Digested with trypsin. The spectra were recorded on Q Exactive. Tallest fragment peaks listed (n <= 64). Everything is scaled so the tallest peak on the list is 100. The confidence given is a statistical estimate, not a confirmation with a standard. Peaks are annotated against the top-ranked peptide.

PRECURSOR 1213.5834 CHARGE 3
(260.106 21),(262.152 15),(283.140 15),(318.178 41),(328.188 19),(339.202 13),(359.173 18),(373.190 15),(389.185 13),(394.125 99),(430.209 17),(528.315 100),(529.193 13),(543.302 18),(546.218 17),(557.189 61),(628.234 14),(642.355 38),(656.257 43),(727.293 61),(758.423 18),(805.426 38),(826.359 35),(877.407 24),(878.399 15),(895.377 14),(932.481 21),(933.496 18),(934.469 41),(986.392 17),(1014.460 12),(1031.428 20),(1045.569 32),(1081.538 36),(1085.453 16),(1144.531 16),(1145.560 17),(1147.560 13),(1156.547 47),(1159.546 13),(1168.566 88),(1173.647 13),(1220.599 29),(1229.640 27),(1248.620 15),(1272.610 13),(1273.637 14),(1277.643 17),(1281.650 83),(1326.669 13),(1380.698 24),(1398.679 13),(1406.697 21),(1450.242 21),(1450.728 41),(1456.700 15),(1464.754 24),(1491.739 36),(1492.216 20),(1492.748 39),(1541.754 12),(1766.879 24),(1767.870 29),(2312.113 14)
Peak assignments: [(318.18, "y3 +GNK"), (528.32, "y5 +PI"), (642.36, "y6 +N"), (805.43, "y7 +Y"), (934.47, "y8 +E"), (1081.54, "y9 +F"), (1168.57, "y10 +S"), (1281.65, "y11 +L"), (1766.88, "y16"), (394.13, "b3 +N[Deamidated]DY"), (557.19, "b4 +Y"), (656.26, "b5 +V"), (727.29, "b6 +A"), (826.36, "b7 +V"), (986.39, "b8 +C[Carbamidomethyl]"), (1085.45, "b9 +V"), (1491.74, "y13-NH3"), (529.19, "a4"), (260.11, "int. VC[Carbamidomethyl]"), (359.17, "int. VC[Carbamidomethyl]V"), (373.19, "int. C[Carbamidomethyl]VL"), (1492.75, "y13-NH3 iso1"), (1767.87, "y16 iso1")]
Best match: N[Deamidated]DYYVAVC[Carbamidomethyl]VLKPGFENGSNQVLSFEYNPIGNK via the M+2 peak (confidence 90%)
Explained intensity: 56%; Bond coverage: 16 of 31; Order not fixed by the main ion series: N1-Y3, L10-N16, G17-V21, P28-I29, G30-K32